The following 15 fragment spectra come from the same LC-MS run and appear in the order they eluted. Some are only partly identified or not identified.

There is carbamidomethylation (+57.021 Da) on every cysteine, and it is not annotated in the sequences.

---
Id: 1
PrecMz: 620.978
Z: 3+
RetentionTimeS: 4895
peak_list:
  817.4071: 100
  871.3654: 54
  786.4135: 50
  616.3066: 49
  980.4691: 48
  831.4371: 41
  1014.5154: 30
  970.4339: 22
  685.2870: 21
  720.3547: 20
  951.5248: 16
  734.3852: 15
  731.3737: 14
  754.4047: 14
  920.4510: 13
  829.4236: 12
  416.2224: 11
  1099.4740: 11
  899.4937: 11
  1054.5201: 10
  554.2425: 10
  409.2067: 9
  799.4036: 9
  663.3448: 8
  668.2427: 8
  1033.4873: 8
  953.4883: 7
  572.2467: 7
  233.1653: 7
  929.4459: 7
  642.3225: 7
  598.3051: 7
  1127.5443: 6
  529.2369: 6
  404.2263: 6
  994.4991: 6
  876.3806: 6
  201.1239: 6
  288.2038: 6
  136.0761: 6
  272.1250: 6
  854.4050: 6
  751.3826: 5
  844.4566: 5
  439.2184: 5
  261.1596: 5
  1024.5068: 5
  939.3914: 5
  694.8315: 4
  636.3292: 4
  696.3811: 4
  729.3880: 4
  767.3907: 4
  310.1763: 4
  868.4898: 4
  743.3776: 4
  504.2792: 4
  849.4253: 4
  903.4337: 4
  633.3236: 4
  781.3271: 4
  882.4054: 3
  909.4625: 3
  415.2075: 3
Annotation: 831.4371 is y7, 734.3852 is y6, 416.2224 is y7++, 663.3448 is y5, 929.4459 is b8, 642.3225 is b5, 1127.5443 is b10, 529.2369 is b4, 136.0761 is Imm-Y, 854.4050 is b7-H2O, 743.3776 is b6
Top candidate: VYEHITEGTPAW[+31.9898]NALK [30%]
Measured neutral mass: 1859.912 Da

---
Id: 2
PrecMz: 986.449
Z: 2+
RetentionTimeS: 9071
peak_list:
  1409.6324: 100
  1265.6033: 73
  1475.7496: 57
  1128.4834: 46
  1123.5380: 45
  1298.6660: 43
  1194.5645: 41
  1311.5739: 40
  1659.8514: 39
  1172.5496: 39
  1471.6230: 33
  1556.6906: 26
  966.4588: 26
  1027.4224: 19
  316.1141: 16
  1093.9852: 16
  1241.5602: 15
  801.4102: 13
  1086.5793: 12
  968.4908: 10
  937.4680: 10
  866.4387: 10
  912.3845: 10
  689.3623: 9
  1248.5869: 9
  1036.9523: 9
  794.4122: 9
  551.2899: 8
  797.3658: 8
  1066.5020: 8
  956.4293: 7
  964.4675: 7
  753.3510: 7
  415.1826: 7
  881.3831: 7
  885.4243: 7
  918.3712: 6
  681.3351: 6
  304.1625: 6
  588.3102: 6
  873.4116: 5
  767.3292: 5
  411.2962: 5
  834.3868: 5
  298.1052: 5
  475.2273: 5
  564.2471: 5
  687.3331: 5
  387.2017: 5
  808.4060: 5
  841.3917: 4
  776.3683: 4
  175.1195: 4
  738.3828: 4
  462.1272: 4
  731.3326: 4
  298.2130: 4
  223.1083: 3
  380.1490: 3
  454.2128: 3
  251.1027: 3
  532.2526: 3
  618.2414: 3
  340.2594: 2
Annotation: 1311.5739 is y13, 1471.6230 is y14, 966.4588 is y10, 794.4122 is y8, 681.3351 is y7, 475.2273 is y10-NH3++, 387.2017 is b3, 175.1195 is y1
Top candidate: LICICTDEGDLGASFSGR selected as M+1 [45%]
Measured neutral mass: 1970.883 Da (M+1 peak)

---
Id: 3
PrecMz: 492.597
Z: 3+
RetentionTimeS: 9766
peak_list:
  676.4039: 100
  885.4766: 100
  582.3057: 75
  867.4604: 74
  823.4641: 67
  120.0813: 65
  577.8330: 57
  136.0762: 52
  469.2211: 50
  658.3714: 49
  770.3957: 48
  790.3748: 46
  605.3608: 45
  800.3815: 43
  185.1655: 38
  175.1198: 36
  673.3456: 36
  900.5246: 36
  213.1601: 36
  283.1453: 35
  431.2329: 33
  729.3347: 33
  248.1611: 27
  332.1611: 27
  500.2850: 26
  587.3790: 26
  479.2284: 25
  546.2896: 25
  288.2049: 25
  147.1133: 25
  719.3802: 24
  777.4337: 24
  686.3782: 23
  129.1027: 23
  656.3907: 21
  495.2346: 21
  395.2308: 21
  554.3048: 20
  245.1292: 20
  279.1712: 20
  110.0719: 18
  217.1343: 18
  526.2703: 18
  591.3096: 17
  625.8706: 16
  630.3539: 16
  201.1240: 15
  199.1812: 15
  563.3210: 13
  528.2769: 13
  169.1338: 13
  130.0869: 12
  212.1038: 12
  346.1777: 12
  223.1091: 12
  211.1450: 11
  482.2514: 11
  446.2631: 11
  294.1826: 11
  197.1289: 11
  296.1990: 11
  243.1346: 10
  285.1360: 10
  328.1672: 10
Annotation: 676.4039 is y6, 582.3057 is b4, 120.0813 is Imm-F, 469.2211 is b3, 605.3608 is y5, 800.3815 is b6, 729.3347 is b5, 248.1611 is y2, 147.1133 is y1, 129.1027 is y1-H2O, 395.2308 is y3, 110.0719 is Imm-H, 130.0869 is y1-NH3, 346.1777 is internal PFT, 294.1826 is y5-H2O++, 328.1672 is internal PFT-H2O
Top candidate: IHW[+31.9898]LM[+15.9949]AALPFTK [30%]
Measured neutral mass: 1474.769 Da

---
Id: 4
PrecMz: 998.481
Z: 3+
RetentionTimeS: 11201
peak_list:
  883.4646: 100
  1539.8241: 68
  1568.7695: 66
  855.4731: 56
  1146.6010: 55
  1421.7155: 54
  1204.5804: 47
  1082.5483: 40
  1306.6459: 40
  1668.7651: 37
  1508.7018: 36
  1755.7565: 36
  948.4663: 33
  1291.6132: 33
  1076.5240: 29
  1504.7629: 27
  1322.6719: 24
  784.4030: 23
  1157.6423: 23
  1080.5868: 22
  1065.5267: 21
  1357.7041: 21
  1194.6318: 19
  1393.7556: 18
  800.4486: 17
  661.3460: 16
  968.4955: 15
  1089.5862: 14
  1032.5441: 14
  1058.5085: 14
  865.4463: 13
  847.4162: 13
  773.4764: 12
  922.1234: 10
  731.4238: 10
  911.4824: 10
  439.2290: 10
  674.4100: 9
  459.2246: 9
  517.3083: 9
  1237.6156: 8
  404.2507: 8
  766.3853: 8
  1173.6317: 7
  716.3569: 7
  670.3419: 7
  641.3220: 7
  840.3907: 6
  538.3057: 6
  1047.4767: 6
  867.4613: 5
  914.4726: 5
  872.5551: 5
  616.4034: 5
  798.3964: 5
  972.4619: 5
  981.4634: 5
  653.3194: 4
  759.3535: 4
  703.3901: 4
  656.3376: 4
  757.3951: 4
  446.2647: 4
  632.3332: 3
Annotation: 1146.6010 is y10, 1306.6459 is y11, 1668.7651 is y14, 1508.7018 is y13, 1755.7565 is y15, 1089.5862 is y9, 773.4764 is y6, 674.4100 is y5, 872.5551 is y7
Top candidate: TTGEELPLRLQSCSDCGGCVVCLILR [75%]
Measured neutral mass: 2992.421 Da

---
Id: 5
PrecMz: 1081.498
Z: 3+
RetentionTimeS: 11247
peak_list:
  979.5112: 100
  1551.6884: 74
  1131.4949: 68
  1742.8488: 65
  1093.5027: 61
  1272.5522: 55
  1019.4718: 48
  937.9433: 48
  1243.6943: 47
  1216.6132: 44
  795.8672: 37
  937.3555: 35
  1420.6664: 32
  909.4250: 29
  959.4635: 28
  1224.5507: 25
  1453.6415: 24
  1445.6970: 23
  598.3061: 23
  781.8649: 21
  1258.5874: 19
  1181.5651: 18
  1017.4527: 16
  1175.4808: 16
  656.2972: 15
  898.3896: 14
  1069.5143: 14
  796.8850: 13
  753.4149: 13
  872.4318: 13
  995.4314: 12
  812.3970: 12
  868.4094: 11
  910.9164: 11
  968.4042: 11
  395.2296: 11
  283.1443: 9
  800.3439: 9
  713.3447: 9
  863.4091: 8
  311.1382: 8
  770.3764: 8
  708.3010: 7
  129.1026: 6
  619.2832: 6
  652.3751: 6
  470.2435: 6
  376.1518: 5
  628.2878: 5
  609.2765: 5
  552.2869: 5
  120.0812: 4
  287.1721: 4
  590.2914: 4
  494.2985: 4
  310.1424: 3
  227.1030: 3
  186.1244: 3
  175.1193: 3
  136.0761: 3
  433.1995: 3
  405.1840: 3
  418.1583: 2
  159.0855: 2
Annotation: 979.5112 is y9, 1551.6884 is y13, 1131.4949 is b19++, 795.8672 is b14++, 1420.6664 is y12, 753.4149 is y7, 910.9164 is b16++, 395.2296 is y3, 283.1443 is a2, 311.1382 is b2, 129.1026 is y1-H2O, 652.3751 is y6, 376.1518 is internal YDP, 120.0812 is Imm-F, 287.1721 is internal TGK, 494.2985 is y4, 136.0761 is Imm-Y
Top candidate: FYTGKPEPFEEAGHVMYYDPETASVFTK selected as M+2 [90%]
PTMs: none
Formula: C151H210N32O46S
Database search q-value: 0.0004
Measured neutral mass: 3241.472 Da (M+2 peak)
Order taken from the database: F1-Y2, T3-H14, Y17-D19, P20-E21, A23-S24, F26-K28

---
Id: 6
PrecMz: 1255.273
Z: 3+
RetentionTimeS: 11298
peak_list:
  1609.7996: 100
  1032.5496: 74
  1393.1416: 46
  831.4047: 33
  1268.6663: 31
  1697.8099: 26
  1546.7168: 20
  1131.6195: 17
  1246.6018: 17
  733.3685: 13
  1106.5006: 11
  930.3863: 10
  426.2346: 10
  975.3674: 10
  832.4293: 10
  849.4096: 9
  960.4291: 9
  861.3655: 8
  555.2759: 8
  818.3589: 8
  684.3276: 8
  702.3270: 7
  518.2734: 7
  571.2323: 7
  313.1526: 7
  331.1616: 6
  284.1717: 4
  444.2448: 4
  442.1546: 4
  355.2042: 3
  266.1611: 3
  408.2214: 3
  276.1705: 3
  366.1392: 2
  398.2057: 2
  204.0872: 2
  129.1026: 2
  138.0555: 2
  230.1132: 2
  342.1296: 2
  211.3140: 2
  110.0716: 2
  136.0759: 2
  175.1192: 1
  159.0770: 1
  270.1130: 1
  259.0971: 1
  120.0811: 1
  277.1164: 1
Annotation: 1609.7996 is y14, 1032.5496 is y9, 831.4047 is b8-H2O, 1268.6663 is y11, 1546.7168 is b16, 1131.6195 is y10, 1246.6018 is b12, 733.3685 is y6, 426.2346 is b5-H2O, 832.4293 is y7, 849.4096 is b8, 555.2759 is b6-H2O, 684.3276 is b7-H2O, 702.3270 is b7, 518.2734 is y4, 313.1526 is b4-H2O, 331.1616 is b4, 284.1717 is y2, 444.2448 is b5, 442.1546 is internal PGDGD, 355.2042 is y3, 266.1611 is y2-H2O, 276.1705 is internal FK, 398.2057 is internal KPGD, 129.1026 is y1-H2O, 230.1132 is b3, 342.1296 is internal PED, 110.0716 is Imm-H, 136.0759 is Imm-Y, 159.0770 is b2, 120.0811 is Imm-F, 277.1164 is internal EF
Top candidate: SAATIEEFKPGDGDGAYLLESPEDHVSLVSQYAHK selected as M+3 [99%]
PTMs: none
Formula: C166H250N42O58
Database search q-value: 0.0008
Measured neutral mass: 3762.797 Da (M+3 peak)
Order taken from the database: S1-A2, K9-D12, G13-A16, Y17-S21, P22-D24, S27-L28, S30-Q31, H34-K35

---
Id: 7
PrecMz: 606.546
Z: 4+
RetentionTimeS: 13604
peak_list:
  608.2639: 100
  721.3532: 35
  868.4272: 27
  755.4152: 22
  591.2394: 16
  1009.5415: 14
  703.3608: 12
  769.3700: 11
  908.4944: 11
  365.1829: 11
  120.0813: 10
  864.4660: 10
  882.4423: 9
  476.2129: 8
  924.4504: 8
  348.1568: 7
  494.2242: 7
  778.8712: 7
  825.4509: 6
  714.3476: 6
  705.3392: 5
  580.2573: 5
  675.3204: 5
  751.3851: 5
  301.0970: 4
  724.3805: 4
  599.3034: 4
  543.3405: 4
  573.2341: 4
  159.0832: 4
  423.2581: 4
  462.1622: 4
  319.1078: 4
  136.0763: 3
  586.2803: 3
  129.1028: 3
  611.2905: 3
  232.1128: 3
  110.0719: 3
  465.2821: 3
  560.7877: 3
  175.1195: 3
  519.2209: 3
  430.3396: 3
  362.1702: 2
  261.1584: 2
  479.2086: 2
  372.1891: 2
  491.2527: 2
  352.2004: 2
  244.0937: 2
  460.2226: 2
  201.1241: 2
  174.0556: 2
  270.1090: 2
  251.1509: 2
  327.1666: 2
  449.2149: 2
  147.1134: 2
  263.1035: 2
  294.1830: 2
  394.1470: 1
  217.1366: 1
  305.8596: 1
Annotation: 608.2639 is y4, 721.3532 is y5, 868.4272 is y6, 591.2394 is y4-NH3, 769.3700 is b7, 365.1829 is y2, 120.0813 is Imm-F, 882.4423 is b8, 476.2129 is y3-H2O, 348.1568 is y2-NH3, 494.2242 is y3, 705.3392 is b13-NH3++, 301.0970 is b3-H2O, 462.1622 is internal NEW[+31.9898], 319.1078 is b3, 129.1028 is y1-H2O, 110.0719 is Imm-H, 465.2821 is internal TLHL, 519.2209 is b5, 261.1584 is internal FL, 491.2527 is internal TEFL, 352.2004 is internal TLH, 244.0937 is internal NE, 201.1241 is internal VT, 251.1509 is internal LH, 147.1134 is y1
Top candidate: GTCVTLHLKEDATEFLNEW[+31.9898]K [90%]
PTMs: dioxidation on W19
Formula: C106H163N27O36S
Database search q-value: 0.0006
Measured neutral mass: 2422.155 Da
Order taken from the database: G1-C3, V4-T5, L6-H7, K9-E14

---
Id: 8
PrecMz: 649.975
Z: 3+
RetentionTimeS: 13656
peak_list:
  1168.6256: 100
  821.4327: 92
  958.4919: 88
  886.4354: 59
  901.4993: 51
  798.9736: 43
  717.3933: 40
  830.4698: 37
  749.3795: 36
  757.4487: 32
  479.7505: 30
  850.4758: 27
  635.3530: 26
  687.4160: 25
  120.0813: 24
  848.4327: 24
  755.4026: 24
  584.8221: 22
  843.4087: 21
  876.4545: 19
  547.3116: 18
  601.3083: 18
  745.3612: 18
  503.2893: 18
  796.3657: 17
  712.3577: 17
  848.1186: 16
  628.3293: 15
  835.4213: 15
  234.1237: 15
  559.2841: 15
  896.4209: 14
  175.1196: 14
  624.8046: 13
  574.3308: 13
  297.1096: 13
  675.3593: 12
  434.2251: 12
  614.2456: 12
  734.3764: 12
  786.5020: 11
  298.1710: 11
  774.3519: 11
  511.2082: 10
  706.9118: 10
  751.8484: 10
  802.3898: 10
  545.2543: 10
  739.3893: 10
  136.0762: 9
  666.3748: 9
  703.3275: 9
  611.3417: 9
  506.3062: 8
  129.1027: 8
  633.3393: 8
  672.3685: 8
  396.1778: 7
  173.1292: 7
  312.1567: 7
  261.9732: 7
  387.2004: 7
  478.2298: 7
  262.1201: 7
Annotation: 1168.6256 is y9, 821.4327 is y6, 958.4919 is y7, 479.7505 is y7++, 635.3530 is y5, 120.0813 is Imm-F, 584.8221 is y9++, 843.4087 is y14++, 712.3577 is y12-H2O++, 628.3293 is y10++, 234.1237 is a2, 175.1196 is y1, 506.3062 is y4, 262.1201 is b2
Top candidate: NFEDEGSPLHWEAFLR selected as M+1 [99%]
PTMs: none
Formula: C89H123N23O27
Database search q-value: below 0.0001
Measured neutral mass: 1946.903 Da (M+1 peak)
Order taken from the database: N1-F2, E3-G6, P8-L9, A13-L15

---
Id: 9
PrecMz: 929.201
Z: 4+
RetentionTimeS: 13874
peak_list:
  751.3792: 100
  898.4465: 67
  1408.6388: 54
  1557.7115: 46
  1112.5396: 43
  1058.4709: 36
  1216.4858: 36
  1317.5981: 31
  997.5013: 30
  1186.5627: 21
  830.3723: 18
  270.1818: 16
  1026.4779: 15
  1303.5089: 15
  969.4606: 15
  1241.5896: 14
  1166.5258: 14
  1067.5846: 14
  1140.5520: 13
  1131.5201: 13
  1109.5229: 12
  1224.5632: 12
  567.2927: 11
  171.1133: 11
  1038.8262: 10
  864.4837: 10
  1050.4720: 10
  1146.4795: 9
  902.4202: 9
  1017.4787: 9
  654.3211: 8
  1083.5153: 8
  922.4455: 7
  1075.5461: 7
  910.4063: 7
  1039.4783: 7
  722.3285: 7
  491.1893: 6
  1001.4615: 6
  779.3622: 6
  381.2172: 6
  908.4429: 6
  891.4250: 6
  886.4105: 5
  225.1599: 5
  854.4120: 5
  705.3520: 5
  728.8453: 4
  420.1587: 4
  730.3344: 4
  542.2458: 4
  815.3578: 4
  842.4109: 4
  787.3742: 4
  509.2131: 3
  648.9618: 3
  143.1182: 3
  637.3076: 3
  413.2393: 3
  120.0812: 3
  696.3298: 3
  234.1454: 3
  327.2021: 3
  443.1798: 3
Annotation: 751.3792 is y6, 898.4465 is y7, 1408.6388 is y24++, 1557.7115 is y13, 1112.5396 is y9, 997.5013 is y8, 270.1818 is b3, 1241.5896 is y10, 1224.5632 is y10-NH3, 567.2927 is y4, 171.1133 is b2, 654.3211 is y5, 779.3622 is y13++, 381.2172 is y3, 891.4250 is y15-H2O++, 728.8453 is y12++, 143.1182 is a2, 637.3076 is y5-NH3, 120.0812 is Imm-F, 234.1454 is y2, 327.2021 is internal AVVG
Top candidate: VAVVGSSPSLGNWQAEHGHELTTNEDVFPSWFSK selected as M+1 [85%]
PTMs: none
Formula: C167H242N44O53
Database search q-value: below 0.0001
Measured neutral mass: 3712.775 Da (M+1 peak)
Order taken from the database: V1-A2, V4-L10, G11-L21, T23-N24, S33-K34

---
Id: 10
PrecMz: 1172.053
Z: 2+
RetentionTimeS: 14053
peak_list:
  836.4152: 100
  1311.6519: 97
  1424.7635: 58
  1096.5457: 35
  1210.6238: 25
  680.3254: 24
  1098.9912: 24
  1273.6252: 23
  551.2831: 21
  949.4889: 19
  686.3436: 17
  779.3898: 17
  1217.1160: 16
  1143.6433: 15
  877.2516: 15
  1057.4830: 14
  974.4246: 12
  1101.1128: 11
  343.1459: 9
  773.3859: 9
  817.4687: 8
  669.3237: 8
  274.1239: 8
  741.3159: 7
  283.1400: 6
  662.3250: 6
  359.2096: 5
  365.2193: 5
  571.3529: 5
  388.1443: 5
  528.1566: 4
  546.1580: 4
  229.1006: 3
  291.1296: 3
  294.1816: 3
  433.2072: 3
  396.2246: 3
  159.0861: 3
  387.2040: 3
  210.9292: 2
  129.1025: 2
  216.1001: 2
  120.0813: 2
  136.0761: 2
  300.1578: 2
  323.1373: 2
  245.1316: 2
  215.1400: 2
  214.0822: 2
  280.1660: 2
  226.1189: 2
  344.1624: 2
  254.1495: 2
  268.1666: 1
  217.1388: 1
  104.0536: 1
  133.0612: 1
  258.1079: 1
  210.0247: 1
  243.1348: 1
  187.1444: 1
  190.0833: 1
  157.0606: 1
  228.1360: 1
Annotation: 836.4152 is y8, 1311.6519 is y12, 1096.5457 is y10, 1210.6238 is y11, 680.3254 is y6, 551.2831 is y5, 949.4889 is y9, 779.3898 is y7, 274.1239 is b3, 662.3250 is y6-H2O, 359.2096 is a4, 365.2193 is y3, 294.1816 is y2, 387.2040 is b4, 129.1025 is y1-H2O, 216.1001 is internal TN, 120.0813 is Imm-F, 300.1578 is internal LEG, 245.1316 is internal ML, 215.1400 is internal LE-CO, 217.1388 is internal ML-CO, 104.0536 is Imm-M, 258.1079 is internal GEA, 243.1348 is internal LE
Top candidate: AAMLEGEDDVTNFIGVEGEAFK selected as M+1 [99%]
PTMs: none
Formula: C102H156N24O37S
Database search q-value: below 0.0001
Measured neutral mass: 2342.091 Da (M+1 peak)
Order taken from the database: A1-M3, E5-V10, G18-E19, F21-K22

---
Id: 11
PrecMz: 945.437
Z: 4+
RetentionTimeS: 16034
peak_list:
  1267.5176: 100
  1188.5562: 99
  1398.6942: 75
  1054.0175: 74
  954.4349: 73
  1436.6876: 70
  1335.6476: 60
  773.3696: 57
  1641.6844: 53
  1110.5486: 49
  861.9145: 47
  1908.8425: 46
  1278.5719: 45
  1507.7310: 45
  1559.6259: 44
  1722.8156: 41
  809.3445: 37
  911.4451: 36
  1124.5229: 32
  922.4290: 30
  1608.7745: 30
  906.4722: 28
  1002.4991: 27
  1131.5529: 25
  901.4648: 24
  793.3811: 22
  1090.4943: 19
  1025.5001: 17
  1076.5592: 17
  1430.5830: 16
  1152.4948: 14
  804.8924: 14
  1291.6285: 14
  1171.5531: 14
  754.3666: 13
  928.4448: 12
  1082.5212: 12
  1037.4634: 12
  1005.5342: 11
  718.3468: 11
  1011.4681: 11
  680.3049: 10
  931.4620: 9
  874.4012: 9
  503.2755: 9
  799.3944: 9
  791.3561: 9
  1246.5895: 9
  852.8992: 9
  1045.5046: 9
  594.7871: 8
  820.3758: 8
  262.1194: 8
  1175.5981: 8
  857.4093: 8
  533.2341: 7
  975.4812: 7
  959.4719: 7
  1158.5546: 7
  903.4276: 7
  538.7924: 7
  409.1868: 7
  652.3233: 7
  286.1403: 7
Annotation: 1267.5176 is b10, 1054.0175 is y20++, 1436.6876 is y13, 1335.6476 is y12, 773.3696 is y7, 1110.5486 is y21++, 861.9145 is y16++, 1507.7310 is y14, 1559.6259 is b12, 1722.8156 is y16, 809.3445 is b6, 911.4451 is y17++, 922.4290 is b7, 1608.7745 is y15, 1002.4991 is y9, 1131.5529 is y10, 901.4648 is y8, 1025.5001 is y19++, 1430.5830 is b11, 1152.4948 is b9, 804.8924 is y15++, 754.3666 is y14++, 1037.4634 is b8, 680.3049 is b5, 852.8992 is y16-H2O++, 1045.5046 is y20-NH3++, 533.2341 is b4, 959.4719 is y18-NH3++, 286.1403 is internal LGD
Top candidate: KW[+31.9898]ADFELDDDYELGDLVNTATGFETKPDEEGVK [85%]
PTMs: dioxidation on W2
Formula: C166H244N38O63
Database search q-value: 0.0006
Measured neutral mass: 3777.719 Da
Order taken from the database: K1-D4, D15-L16, G22-F23, P27-K33

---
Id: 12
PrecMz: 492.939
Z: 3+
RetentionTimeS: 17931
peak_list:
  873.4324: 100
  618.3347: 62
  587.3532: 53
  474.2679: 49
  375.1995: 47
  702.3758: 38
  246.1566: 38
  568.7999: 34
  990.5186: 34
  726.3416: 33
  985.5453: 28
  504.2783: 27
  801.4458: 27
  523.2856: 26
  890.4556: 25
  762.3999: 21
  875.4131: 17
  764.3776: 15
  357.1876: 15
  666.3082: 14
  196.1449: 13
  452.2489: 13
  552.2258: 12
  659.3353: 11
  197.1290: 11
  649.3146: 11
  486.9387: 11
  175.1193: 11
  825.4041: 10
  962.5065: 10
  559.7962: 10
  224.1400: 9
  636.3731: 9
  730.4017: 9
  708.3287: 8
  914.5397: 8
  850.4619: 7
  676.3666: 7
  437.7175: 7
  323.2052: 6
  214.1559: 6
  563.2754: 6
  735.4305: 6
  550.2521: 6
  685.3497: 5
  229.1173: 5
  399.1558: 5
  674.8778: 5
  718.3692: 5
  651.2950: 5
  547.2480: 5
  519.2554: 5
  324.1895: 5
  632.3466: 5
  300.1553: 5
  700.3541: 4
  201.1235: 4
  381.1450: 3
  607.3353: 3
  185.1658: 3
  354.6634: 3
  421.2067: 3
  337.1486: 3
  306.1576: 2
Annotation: 873.4324 is b8-NH3, 618.3347 is y11++, 587.3532 is y5, 474.2679 is y4, 375.1995 is y3, 702.3758 is y6, 246.1566 is y2, 568.7999 is y10++, 985.5453 is b9-H2O, 801.4458 is y7, 890.4556 is b8, 357.1876 is y3-H2O, 659.3353 is b6-NH3, 486.9387 is precursor-H2O+++, 175.1193 is y1, 559.7962 is y10-H2O++, 224.1400 is b2-H2O, 914.5397 is y8, 676.3666 is b6, 323.2052 is b3-H2O, 214.1559 is a2, 563.2754 is b5, 685.3497 is y6-NH3, 229.1173 is internal DL, 674.8778 is y12++, 324.1895 is b3-NH3, 300.1553 is internal VEA, 201.1235 is internal DL-CO
Top candidate: QLVEALVDLVEAR with a sodium ion in place of a proton (+21.982 Da) (unlocalised) [90%]
Measured neutral mass: 1475.795 Da

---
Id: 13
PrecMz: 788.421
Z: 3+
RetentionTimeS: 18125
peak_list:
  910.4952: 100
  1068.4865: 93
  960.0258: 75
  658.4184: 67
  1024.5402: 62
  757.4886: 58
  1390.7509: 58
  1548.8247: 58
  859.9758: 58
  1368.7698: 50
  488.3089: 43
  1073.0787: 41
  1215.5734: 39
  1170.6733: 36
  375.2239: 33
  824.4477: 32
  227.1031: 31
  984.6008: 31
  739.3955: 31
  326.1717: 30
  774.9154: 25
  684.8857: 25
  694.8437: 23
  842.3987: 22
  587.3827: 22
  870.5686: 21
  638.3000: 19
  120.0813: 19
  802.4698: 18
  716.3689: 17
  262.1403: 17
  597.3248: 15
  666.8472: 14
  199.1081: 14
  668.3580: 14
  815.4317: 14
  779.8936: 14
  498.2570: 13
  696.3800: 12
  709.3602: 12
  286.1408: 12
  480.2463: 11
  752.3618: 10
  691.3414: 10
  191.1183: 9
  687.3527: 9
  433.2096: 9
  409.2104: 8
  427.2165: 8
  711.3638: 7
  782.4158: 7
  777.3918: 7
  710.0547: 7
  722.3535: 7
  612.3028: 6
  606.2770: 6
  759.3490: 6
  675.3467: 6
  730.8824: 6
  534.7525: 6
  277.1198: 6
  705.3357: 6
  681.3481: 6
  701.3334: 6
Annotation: nothing assigned
Top candidate: no peptide assigned
Measured neutral mass: 2362.241 Da

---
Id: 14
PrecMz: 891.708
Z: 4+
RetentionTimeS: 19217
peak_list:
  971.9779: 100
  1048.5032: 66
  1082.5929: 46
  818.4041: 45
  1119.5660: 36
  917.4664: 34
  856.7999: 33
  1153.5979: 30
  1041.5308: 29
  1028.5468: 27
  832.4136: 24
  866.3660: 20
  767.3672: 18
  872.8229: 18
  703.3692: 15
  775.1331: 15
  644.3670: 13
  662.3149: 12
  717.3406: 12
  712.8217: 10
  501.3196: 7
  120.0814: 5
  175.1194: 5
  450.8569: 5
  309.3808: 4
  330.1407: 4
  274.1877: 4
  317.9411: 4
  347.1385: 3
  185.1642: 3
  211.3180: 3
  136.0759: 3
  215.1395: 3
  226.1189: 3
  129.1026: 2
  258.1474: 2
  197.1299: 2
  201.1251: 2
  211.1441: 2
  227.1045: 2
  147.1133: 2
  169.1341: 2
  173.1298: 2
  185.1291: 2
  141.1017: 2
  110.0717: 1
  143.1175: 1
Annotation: 971.9779 is b17++, 1048.5032 is y10, 818.4041 is y8, 1119.5660 is y11, 917.4664 is y9, 703.3692 is y7, 501.3196 is y5, 120.0814 is Imm-F, 175.1194 is y1, 274.1877 is y2, 226.1189 is internal PQ, 258.1474 is internal KE, 201.1251 is internal VT, 227.1045 is internal PE, 173.1298 is internal VT-CO
Top candidate: EGIKESNPQKPEFMLVDLVTSTAMVDSDGGIVR selected as M+1 [90%]
PTMs: none
Formula: C153H252N40O53S2
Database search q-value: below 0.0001
Measured neutral mass: 3562.803 Da (M+1 peak)
Order taken from the database: E1-D17, L18-T22, S27-D28, G29-I31

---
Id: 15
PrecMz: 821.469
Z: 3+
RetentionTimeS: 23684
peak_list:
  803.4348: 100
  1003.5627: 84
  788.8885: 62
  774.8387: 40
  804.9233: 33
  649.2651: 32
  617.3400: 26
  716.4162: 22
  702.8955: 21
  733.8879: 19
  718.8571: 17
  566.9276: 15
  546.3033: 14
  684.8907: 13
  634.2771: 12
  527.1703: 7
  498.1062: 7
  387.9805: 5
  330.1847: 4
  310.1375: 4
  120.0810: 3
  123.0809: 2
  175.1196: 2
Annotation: 803.4348 is y8, 1003.5627 is y10, 617.3400 is y6, 716.4162 is y7, 546.3033 is y5, 120.0810 is Imm-F, 175.1196 is y1
Top candidate: VVGTIGLCIATIFLSLSVANGLSR selected as M+1 [90%]
PTMs: only the fixed ones
Formula: C110H189N29O32S
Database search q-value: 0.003
Measured neutral mass: 2461.385 Da (M+1 peak)
Order taken from the database: V1-L14, S15-L16, N20-S23

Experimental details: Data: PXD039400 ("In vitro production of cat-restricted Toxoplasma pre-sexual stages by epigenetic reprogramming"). Species listed for the study: Homo sapiens and Toxoplasma gondii RH. Experimental condition: strain: RH AP2XII-1 mAID / AP2XI-2 mAID; material: infected human foreskin fibroblast cells; genotype: AP2XII-1 and AP2XI-2 conditional double knockdown (auxin-inducible degron); treatment: indole-3-acetic acid (AP2 depletion); time: 48 h; medium: DMEM with 10% fetal bovine serum. The protein sample was treated with trypsin for digestion. Source instrument: Q Exactive HF.